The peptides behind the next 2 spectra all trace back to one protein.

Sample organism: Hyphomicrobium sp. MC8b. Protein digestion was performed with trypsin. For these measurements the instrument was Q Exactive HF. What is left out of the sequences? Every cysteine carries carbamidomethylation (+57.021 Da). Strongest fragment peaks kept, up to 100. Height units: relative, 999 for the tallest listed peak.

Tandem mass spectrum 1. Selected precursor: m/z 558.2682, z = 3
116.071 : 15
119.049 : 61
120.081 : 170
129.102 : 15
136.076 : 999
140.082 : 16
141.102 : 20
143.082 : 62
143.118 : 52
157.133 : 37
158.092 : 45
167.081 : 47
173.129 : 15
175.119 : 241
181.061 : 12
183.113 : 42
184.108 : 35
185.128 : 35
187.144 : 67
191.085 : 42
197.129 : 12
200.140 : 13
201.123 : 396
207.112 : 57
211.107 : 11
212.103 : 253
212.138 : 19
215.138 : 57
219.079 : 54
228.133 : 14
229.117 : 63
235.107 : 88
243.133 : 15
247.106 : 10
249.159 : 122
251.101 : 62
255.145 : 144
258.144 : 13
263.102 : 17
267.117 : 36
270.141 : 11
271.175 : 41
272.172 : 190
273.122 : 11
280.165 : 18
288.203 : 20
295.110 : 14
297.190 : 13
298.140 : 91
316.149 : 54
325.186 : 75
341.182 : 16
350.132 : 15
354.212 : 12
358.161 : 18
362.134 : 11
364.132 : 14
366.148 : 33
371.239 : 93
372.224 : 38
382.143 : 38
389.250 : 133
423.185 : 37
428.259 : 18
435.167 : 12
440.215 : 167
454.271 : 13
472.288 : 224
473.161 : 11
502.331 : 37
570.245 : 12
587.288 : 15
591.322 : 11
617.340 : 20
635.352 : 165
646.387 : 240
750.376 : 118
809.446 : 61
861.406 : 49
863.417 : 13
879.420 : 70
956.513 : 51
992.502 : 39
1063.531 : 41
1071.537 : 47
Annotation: 136.076 is imm(Y), 157.133 is AL-CO internal, 158.092 is y1-NH3, 175.119 is y1, 185.128 is AL internal, 191.085 is SM-CO internal, 197.129 is VP internal, 201.123 is a2, 207.112 is YA-CO internal, 211.107 is b2-H2O, 215.138 is LE-CO internal, 219.079 is SM internal, 228.133 is y4-NH3(2+), 229.117 is b2, 235.107 is YA internal, 243.133 is LE internal, 255.145 is y2-NH3, 267.117 is MY-CO internal, 272.172 is y2, 295.110 is MY internal, 298.140 is b3-H2O, 316.149 is b3, 354.212 is y3-NH3, 358.161 is LED internal, 364.132 is SMY-H2O internal, 366.148 is MYA internal, 371.239 is y3, 382.143 is SMY internal, 440.215 is y7(2+), 454.271 is y4-H2O, 472.288 is y4, 617.340 is y5-H2O, 635.352 is y5, 750.376 is y6, 861.406 is y7-H2O, 879.420 is y7, 992.502 is y8, 1063.531 is y9
Peptide matches:
1) DLSMYALEDYTVPR (confidence 99%)

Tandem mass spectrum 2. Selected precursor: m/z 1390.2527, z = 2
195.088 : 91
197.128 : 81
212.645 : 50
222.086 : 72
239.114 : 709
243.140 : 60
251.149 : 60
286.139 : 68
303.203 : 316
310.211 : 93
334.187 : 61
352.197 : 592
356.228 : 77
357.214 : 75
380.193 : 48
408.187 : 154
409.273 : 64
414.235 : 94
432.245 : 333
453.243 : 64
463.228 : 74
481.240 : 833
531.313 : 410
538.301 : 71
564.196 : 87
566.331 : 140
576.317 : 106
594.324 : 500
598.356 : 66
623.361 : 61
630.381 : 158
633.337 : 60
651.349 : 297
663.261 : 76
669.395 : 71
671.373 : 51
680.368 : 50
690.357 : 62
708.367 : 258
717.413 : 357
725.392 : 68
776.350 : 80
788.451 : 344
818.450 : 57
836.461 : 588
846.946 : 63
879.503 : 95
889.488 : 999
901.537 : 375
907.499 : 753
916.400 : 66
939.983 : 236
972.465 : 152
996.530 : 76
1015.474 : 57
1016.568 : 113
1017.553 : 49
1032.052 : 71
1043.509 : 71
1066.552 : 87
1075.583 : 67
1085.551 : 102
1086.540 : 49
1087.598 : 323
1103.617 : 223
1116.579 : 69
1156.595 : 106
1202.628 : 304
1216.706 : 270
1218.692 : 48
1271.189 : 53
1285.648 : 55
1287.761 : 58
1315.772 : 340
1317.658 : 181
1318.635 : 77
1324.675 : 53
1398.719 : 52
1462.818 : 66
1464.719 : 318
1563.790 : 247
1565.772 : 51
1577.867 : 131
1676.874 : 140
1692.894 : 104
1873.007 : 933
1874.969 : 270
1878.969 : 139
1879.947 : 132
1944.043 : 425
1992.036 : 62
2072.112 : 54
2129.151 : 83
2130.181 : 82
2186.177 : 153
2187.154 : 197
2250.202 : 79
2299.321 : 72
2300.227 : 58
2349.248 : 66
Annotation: 197.128 is PV internal, 239.114 is b2, 251.149 is HL internal, 286.139 is VEG internal, 303.203 is y3, 310.211 is PVI internal, 334.187 is b3-H2O, 352.197 is b3, 356.228 is LGGK internal, 357.214 is ASVV internal, 380.193 is HLE internal, 414.235 is y4-H2O, 432.245 is y4, 453.243 is a4, 463.228 is b4-H2O, 481.240 is b4, 531.313 is y5, 566.331 is a5, 576.317 is b5-H2O, 594.324 is b5, 630.381 is y6, 633.337 is b6-H2O, 651.349 is b6, 671.373 is PVIVFD internal, 680.368 is a7, 690.357 is b7-H2O, 708.367 is b7, 717.413 is y7, 788.451 is y8, 818.450 is b8-H2O, 836.461 is b8, 846.946 is b16(2+), 879.503 is a9, 889.488 is b9-H2O, 901.537 is y9, 907.499 is b9, 939.983 is b18(2+), 996.530 is b19(2+), 1016.568 is y10, 1032.052 is b20(2+), 1066.552 is b21-H2O(2+), 1087.598 is y11, 1103.617 is b11, 1116.579 is b22-NH3(2+), 1202.628 is y12, 1216.706 is b12, 1271.189 is y25(2+), 1315.772 is b13, 1317.658 is y13, 1464.719 is y14, 1563.790 is y15, 1577.867 is b15, 1676.874 is y16, 1692.894 is b16, 1873.007 is y18, 1878.969 is b18, 1944.043 is y19, 1992.036 is b19, 2072.112 is y20, 2129.151 is y21, 2186.177 is y22
Peptide matches:
1) THLELGGKAPVIVFDDADIASVVEGVK (confidence 99%)

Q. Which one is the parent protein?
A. Aminobutyraldehyde dehydrogenase (SAMN04488557_2568, A0A1I7NL48, Hyphomicrobium facile).

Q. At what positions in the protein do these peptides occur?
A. THLELGGKAPVIVFDDADIASVVEGVK (244-270), DLSMYALEDYTVPR (456-469).

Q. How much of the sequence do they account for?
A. 41/475 residues (9%).